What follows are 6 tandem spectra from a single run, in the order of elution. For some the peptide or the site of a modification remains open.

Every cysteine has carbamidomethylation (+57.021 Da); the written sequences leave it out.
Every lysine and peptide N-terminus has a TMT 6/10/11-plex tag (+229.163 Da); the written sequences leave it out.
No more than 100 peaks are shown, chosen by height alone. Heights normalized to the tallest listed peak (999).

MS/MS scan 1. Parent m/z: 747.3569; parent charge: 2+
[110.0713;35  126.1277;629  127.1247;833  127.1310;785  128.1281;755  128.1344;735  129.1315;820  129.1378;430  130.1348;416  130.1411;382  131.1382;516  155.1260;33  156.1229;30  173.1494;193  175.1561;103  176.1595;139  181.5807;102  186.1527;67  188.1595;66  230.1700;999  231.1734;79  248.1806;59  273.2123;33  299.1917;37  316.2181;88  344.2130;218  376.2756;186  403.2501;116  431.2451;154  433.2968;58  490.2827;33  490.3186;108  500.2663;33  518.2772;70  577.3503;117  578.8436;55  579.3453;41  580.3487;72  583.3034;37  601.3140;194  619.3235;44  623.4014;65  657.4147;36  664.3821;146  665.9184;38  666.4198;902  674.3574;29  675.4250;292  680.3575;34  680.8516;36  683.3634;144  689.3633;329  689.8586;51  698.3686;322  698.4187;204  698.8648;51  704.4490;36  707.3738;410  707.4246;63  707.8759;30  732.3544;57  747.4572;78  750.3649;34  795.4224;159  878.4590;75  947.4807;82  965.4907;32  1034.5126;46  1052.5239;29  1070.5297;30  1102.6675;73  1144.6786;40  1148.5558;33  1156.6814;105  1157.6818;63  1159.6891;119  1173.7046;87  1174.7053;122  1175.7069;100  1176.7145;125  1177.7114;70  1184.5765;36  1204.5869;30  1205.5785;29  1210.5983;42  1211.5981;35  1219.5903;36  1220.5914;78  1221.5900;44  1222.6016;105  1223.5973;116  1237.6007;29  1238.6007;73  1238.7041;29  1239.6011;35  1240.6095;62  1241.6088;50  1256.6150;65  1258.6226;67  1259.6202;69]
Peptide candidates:
#1 NSST(ph)MSSGGK (prob. 90%)
#2 NSSTMS(ph)SGGK (prob. 5%)
These differ only in where the modification sits.
Mods: phosphorylation on T4
Labelled peaks for the leading candidate: y1 (376.2756) | y2 (433.2968) | y3 (490.3186) | y4 (577.3503) | y5 (664.3821) | y6 (795.4224) | b1 (344.2130) | b2 (431.2451) | b3 (518.2772) | y7-H3PO4 (878.4590) | y8-H3PO4 (965.4907) | y9-H3PO4 (1052.5239) | b3-H2O (500.2663) | b4-H3PO4 (601.3140) | b5-H3PO4 (732.3544) | a1 (316.2181) | a2 (403.2501) | a3 (490.2827) | prec-H3PO4^2+ (698.3686) | tag ion (230.1700) | tag reporter (126.1277) | tag reporter (127.1247) | tag reporter (127.1310) | tag reporter (128.1281) | tag reporter (128.1344) | tag reporter (129.1315) | tag reporter (129.1378) | tag reporter (130.1348) | tag reporter (130.1411) | tag reporter (131.1382) | tag ion M+1 (231.1734) | prec-H3PO4^2+ M+1 (698.8648)

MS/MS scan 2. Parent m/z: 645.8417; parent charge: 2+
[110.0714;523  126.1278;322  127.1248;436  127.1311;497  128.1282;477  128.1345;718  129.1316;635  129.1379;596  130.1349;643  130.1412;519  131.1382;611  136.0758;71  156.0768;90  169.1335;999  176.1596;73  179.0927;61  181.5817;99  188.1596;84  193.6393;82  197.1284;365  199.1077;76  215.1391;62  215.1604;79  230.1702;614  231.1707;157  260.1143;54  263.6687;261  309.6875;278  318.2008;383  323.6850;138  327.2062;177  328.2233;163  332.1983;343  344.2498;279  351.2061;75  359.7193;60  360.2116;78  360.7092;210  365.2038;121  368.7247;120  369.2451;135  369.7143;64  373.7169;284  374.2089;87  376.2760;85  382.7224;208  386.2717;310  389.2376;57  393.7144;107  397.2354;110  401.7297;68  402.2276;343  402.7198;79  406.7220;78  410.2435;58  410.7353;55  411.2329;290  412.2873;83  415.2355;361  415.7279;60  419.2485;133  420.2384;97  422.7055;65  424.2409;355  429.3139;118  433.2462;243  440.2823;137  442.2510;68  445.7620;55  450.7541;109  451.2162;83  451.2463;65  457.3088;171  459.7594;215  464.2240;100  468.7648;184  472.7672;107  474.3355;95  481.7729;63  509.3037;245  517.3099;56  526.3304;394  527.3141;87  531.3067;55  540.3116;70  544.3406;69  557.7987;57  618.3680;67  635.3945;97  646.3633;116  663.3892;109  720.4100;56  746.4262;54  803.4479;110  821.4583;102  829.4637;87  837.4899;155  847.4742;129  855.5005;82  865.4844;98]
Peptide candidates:
#1 RASHT(ph)TPVL (prob. 85%)
#2 RASHTT(ph)PVL (prob. 10%)
These differ only in where the modification sits.
Mods: phosphorylation on T5
Labelled peaks for the leading candidate: y2 (231.1707) | y3 (328.2233) | b1 (386.2717) | b2 (457.3088) | b3 (544.3406) | b2-NH3 (440.2823) | b3-H2O (526.3304) | b3-NH3 (527.3141) | b4-H2O (663.3892) | b4-H2O^2+ (332.1983) | b5-H3PO4^2+ (382.7224) | b5-H2O^2+ (422.7055) | b6-H3PO4 (865.4844) | b6-H3PO4^2+ (433.2462) | b7-H3PO4^2+ (481.7729) | b8-H3PO4^2+ (531.3067) | a2 (429.3139) | imm. H (110.0714) | tag ion (230.1702) | tag reporter (126.1278) | tag reporter (127.1248) | tag reporter (127.1311) | tag reporter (128.1282) | tag reporter (128.1345) | tag reporter (129.1316) | tag reporter (129.1379) | tag reporter (130.1349) | tag reporter (130.1412) | tag reporter (131.1382)

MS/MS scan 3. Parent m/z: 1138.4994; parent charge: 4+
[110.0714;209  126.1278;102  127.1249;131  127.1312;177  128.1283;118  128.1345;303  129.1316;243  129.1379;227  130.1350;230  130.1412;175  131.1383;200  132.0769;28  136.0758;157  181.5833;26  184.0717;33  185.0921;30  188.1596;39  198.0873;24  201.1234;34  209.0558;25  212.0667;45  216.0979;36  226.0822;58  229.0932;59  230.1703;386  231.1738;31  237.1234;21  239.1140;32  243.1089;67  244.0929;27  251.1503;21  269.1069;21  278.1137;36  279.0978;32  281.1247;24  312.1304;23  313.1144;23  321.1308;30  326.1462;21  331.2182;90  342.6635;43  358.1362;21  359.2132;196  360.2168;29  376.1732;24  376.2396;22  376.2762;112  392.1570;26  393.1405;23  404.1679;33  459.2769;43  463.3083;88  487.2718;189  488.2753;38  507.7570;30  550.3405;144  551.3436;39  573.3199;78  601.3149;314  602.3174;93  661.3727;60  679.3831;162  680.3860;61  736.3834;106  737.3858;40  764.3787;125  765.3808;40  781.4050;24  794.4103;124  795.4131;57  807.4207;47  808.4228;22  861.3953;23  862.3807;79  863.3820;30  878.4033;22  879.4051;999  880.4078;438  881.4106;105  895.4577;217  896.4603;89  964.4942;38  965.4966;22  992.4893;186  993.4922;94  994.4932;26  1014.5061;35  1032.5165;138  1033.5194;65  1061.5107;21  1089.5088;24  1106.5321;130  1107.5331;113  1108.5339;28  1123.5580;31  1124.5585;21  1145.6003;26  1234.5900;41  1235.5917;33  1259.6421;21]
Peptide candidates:
#1 EQNYDINQTTNNNTYNNQTS(ph)NHMNENLHTDESSK (prob. 20%)
#2 EQNYDINQT(ph)TNNNTYNNQTSNHMNENLHTDESSK (prob. 20%)
#3 EQNYDINQTT(ph)NNNTYNNQTSNHMNENLHTDESSK (prob. 15%)
#4 EQNYDINQTTNNNT(ph)YNNQTSNHMNENLHTDESSK (prob. 15%)
These differ only in where the modification sits.
Labelled peaks for the leading candidate: y1 (376.2762) | y2 (463.3083) | y3 (550.3405) | y4 (679.3831) | y5 (794.4103) | y6 (895.4577) | y7 (1032.5165) | y8 (1145.6003) | y9 (1259.6421) | b1 (359.2132) | b2 (487.2718) | b3 (601.3149) | b4 (764.3787) | b5 (879.4051) | b6 (992.4893) | b7 (1106.5321) | b8 (1234.5900) | y4-H2O (661.3727) | y7-H2O (1014.5061) | y7-H2O^2+ (507.7570) | b5-H2O (861.3953) | b5-NH3 (862.3807) | b7-NH3 (1089.5088) | a1 (331.2182) | a2 (459.2769) | a3 (573.3199) | a4 (736.3834) | a6 (964.4942) | internal TN-H2O (198.0873) | internal TN (216.0979) | internal NE-H2O (226.0822) | internal NN (229.0932) | internal HT (239.1140) | internal QN (243.1089) | internal NE (244.0929) | internal LH (251.1503) | internal HM (269.1069) | internal NY (278.1137) | internal YD (279.0978) | internal NEN (358.1362) | internal YNN (392.1570) | internal NYD (393.1405) | imm. H (110.0714) | imm. Y (136.0758) | tag ion (230.1703) | tag reporter (126.1278) | tag reporter (127.1249) | tag reporter (127.1312) | tag reporter (128.1283) | tag reporter (128.1345) | tag reporter (129.1316) | tag reporter (129.1379) | tag reporter (130.1350) | tag reporter (130.1412) | tag reporter (131.1383) | tag ion M+1 (231.1738) | b1 M+1 (360.2168) | b2 M+1 (488.2753) | y3 M+1 (551.3436) | b3 M+1 (602.3174) | y4 M+1 (680.3860) | a4 M+1 (737.3858) | b4 M+1 (765.3808) | y5 M+1 (795.4131) | b5-NH3 M+1 (863.3820) | b5 M+1 (880.4078) | b5 M+2 (881.4106) | y6 M+1 (896.4603) | a6 M+1 (965.4966) | b6 M+1 (993.4922) | b6 M+2 (994.4932) | y7 M+1 (1033.5194) | b7 M+1 (1107.5331) | b7 M+2 (1108.5339) | b8 M+1 (1235.5917)

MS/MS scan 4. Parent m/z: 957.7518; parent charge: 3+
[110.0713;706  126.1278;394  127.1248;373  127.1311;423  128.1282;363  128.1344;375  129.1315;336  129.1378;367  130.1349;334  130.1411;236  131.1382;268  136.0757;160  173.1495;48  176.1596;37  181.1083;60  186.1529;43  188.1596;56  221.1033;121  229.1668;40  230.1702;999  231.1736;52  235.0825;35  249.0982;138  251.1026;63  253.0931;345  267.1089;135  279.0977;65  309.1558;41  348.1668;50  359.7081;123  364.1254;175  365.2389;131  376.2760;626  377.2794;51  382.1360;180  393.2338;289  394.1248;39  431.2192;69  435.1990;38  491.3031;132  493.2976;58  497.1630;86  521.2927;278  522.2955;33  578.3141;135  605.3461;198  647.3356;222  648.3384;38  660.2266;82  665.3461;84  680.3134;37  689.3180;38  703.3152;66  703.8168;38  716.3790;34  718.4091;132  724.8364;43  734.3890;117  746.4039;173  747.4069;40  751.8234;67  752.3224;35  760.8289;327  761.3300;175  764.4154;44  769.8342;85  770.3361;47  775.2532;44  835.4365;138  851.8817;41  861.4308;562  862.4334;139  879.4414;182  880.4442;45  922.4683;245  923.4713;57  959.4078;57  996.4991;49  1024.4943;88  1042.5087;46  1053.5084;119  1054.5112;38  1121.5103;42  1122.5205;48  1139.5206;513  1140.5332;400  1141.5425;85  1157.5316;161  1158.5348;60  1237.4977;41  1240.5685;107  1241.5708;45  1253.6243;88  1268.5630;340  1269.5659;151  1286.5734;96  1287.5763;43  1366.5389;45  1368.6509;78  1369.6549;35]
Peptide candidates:
#1 YQGS(ph)VDYDEHDISMSTENDK (prob. 99%)
Mods: phosphorylation on S4
Labelled peaks: y1 (376.2760) | y2 (491.3031) | y3 (605.3461) | y4 (734.3890) | y5 (835.4365) | y6 (922.4683) | y7 (1053.5084) | y9 (1253.6243) | y10 (1368.6509) | b1 (393.2338) | b2 (521.2927) | b3 (578.3141) | b6 (959.4078) | b8 (1237.4977) | b9 (1366.5389) | y4-H2O (716.3790) | y8-H2O (1122.5205) | b4-H3PO4 (647.3356) | b5-H3PO4 (746.4039) | b6-H3PO4 (861.4308) | b7-H3PO4 (1024.4943) | b8-H3PO4 (1139.5206) | b9-H3PO4 (1268.5630) | b10-H3PO4^2+ (703.3152) | b11-H3PO4^2+ (760.8289) | a1 (365.2389) | a2 (493.2976) | internal EH-H2O (249.0982) | internal DY-CO (251.1026) | internal HD (253.0931) | internal EH (267.1089) | internal DY (279.0977) | internal DEH-H2O (364.1254) | internal DEH (382.1360) | internal DYD (394.1248) | internal DEHD (497.1630) | imm. H (110.0713) | imm. Y (136.0757) | tag ion (230.1702) | tag reporter (126.1278) | tag reporter (127.1248) | tag reporter (127.1311) | tag reporter (128.1282) | tag reporter (128.1344) | tag reporter (129.1315) | tag reporter (129.1378) | tag reporter (130.1349) | tag reporter (130.1411) | tag reporter (131.1382) | tag ion M+1 (231.1736) | y1 M+1 (377.2794) | b2 M+1 (522.2955) | b4-H3PO4 M+1 (648.3384) | b10-H3PO4^2+ M+1 (703.8168) | b5-H3PO4 M+1 (747.4069) | b11-H3PO4^2+ M+1 (761.3300) | b6-H3PO4 M+1 (862.4334) | y6 M+1 (923.4713) | y7 M+1 (1054.5112) | b8-H3PO4 M+1 (1140.5332) | b8-H3PO4 M+2 (1141.5425) | b9-H3PO4 M+1 (1269.5659) | y10 M+1 (1369.6549)

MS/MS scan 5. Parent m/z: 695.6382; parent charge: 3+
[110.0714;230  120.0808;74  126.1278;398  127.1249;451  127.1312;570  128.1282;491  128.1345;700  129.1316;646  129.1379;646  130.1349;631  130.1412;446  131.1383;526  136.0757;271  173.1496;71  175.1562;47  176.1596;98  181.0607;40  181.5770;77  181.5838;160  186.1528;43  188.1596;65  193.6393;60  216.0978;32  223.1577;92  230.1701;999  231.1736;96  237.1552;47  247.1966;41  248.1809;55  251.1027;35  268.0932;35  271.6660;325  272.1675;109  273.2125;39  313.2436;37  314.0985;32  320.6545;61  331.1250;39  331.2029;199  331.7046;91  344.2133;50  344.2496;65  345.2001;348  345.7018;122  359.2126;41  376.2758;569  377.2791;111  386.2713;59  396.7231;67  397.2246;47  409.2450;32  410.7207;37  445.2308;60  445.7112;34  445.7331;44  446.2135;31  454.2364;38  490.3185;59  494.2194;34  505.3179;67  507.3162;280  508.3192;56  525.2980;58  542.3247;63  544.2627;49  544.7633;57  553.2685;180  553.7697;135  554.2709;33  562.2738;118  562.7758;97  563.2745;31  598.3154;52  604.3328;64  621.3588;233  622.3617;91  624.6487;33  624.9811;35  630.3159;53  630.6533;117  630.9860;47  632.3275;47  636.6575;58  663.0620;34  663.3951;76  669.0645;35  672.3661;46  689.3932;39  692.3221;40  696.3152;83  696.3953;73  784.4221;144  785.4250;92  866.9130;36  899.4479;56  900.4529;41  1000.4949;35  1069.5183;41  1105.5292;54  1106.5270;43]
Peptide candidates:
#1 RSS(ph)FMS(ph)TDYNMK (prob. 85%)
#2 RSS(ph)FMST(ph)DYNMK (prob. 10%)
These differ only in where the modification sits.
Mods: phosphorylation on S3 and phosphorylation on S6
Labelled peaks for the leading candidate: y1 (376.2758) | y2 (507.3162) | y3 (621.3588) | y4 (784.4221) | y5 (899.4479) | y6 (1000.4949) | b1 (386.2713) | b1^2+ (193.6393) | b2^2+ (237.1552) | b3^2+ (320.6545) | y3-NH3 (604.3328) | y7-H3PO4 (1069.5183) | b3-H3PO4 (542.3247) | b3-H3PO4^2+ (271.6660) | b4-H3PO4 (689.3932) | b4-H3PO4^2+ (345.2001) | b5-H3PO4^2+ (410.7207) | b6-H3PO4^2+ (494.2194) | imm. F (120.0808) | imm. Y (136.0757) | tag ion (230.1701) | tag reporter (126.1278) | tag reporter (127.1249) | tag reporter (127.1312) | tag reporter (128.1282) | tag reporter (128.1345) | tag reporter (129.1316) | tag reporter (129.1379) | tag reporter (130.1349) | tag reporter (130.1412) | tag reporter (131.1383) | tag ion M+1 (231.1736) | b3-H3PO4^2+ M+1 (272.1675) | b4-H3PO4^2+ M+1 (345.7018) | y1 M+1 (377.2791) | y2 M+1 (508.3192) | y3 M+1 (622.3617) | y4 M+1 (785.4250) | y5 M+1 (900.4529)

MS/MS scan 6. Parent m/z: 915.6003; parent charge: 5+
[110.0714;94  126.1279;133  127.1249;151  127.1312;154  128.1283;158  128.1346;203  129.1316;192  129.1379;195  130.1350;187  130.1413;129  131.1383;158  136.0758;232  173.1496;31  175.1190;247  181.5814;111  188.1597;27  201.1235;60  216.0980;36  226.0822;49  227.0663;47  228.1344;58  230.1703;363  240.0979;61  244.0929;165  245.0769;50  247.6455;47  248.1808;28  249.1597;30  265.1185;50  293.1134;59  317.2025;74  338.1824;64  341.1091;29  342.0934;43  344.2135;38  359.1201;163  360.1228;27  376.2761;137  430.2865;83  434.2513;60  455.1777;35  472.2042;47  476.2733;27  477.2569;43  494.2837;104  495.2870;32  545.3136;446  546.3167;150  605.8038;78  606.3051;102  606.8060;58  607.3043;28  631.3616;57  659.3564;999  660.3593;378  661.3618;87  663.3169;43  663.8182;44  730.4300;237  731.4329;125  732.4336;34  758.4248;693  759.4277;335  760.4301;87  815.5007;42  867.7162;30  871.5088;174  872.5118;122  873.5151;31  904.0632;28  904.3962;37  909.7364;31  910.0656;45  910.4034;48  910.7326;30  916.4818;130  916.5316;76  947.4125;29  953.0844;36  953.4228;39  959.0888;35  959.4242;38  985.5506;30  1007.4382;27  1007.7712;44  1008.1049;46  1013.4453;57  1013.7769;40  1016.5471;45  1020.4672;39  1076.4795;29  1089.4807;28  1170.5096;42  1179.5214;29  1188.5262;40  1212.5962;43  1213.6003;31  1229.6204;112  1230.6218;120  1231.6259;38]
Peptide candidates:
#1 SLDNVINEDIYEQQNS(ph)HETET(ph)ERDDLQTMQDYRR (prob. 20%)
#2 SLDNVINEDIYEQQNS(ph)HET(ph)ETERDDLQTMQDYRR (prob. 20%)
#3 SLDNVINEDIY(ph)EQQNS(ph)HETETERDDLQTMQDYRR (prob. 15%)
#4 SLDNVINEDIYEQQNSHET(ph)ET(ph)ERDDLQTMQDYRR (prob. 10%)
These differ only in where the modification sits.
Labelled peaks for the leading candidate: y1 (175.1190) | y3 (494.2837) | y3^2+ (247.6455) | y9^2+ (605.8038) | y10^2+ (663.3169) | b1 (317.2025) | b2 (430.2865) | b3 (545.3136) | b4 (659.3564) | b5 (758.4248) | b6 (871.5088) | b7 (985.5506) | b9 (1229.6204) | y3-H2O (476.2733) | y3-NH3 (477.2569) | b9-NH3 (1212.5962) | a4 (631.3616) | a5 (730.4300) | internal NE-CO (216.0980) | internal NE-H2O (226.0822) | internal ED-H2O (227.0663) | internal IN (228.1344) | internal NE (244.0929) | internal ED (245.0769) | internal YE-CO (265.1185) | internal YE (293.1134) | internal NED-H2O (341.1091) | internal NED (359.1201) | internal INED (472.2042) | imm. H (110.0714) | imm. Y (136.0758) | tag ion (230.1703) | tag reporter (126.1279) | tag reporter (127.1249) | tag reporter (127.1312) | tag reporter (128.1283) | tag reporter (128.1346) | tag reporter (129.1316) | tag reporter (129.1379) | tag reporter (130.1350) | tag reporter (130.1413) | tag reporter (131.1383) | internal NED M+1 (360.1228) | y3 M+1 (495.2870) | b3 M+1 (546.3167) | y9^2+ M+1 (606.3051) | y9^2+ M+2 (606.8060) | y9^2+ M+3 (607.3043) | b4 M+1 (660.3593) | b4 M+2 (661.3618) | y10^2+ M+1 (663.8182) | a5 M+1 (731.4329) | a5 M+2 (732.4336) | b5 M+1 (759.4277) | b5 M+2 (760.4301) | b6 M+1 (872.5118) | b6 M+2 (873.5151) | b9-NH3 M+1 (1213.6003) | b9 M+1 (1230.6218) | b9 M+2 (1231.6259)

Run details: In terms of species, the sample is from Plasmodium falciparum 3D7. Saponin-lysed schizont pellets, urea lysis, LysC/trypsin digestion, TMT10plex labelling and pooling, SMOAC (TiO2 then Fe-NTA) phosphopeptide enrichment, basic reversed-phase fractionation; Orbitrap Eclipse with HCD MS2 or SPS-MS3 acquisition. Conditions of this sample: strain: 3D7 DiCre PP7-HA:loxP; material: schizonts (saponin-lysed parasite pellet); medium: RPMI 1640 with Albumax II in human erythrocytes; extract: SMOAC phosphopeptide enrichment, basic reversed-phase fractionation; tmt channels: vehicle (DMSO) vs rapamycin-induced PP7 disruption, 5 each; fraction: fraction 4. The protease here was trypsin. Data were collected with HCD fragmentation on Orbitrap Eclipse.